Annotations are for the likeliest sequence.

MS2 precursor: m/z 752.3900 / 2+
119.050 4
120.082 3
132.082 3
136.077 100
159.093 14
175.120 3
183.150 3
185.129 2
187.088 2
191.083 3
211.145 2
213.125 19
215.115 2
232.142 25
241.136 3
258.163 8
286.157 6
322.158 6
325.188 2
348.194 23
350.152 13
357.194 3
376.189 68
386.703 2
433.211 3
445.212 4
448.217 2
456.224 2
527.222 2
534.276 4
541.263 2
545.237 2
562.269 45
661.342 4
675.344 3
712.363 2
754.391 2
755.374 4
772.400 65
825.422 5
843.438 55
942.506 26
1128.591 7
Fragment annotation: y1 +R (175.120), y2 +G (232.142), y4 +TD (448.217), y6 +LN (675.344), y7 +P (772.400), y7^2 (386.703), y8 +A (843.438), y10 +WV (1128.591), b2 +(+42.01)-GL (213.125), b3 +Y (376.189), b4 +W (562.269), b5 +V (661.342), b8 +APL (942.506), y2-NH3 (215.115), y5-NH3 (545.237), y7-H2O (754.391), y7-NH3 (755.374), y8-H2O (825.422), a2 (185.129), a3 (348.194), a4 (534.276), int(PL-CO) (183.150), int(PL) (211.145), int(WV-CO) (258.163), int(WV) (286.157), int(YW-CO) (322.158), int(PLN) (325.188), int(YW) (350.152), int(WVA) (357.194), int(PLNTD) (541.263), Y immonium (136.077), W immonium (159.093)
Match: (+42.01)-GLYWVAPLNTDGR (prob. 0.99)
Elemental formula: C69H102N18O20
Calculated monoisotopic mass: 1502.7518 Da
Backbone bonds with an ion: 10 of 12
Protein match: Olfactomedin-4 (OLFM4, Q6UX06)
Order taken from the database: G1-L2, T10-D11

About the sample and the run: The sample under study is from Homo sapiens. Proteolysis: trypsin. Fragmentation used: HCD.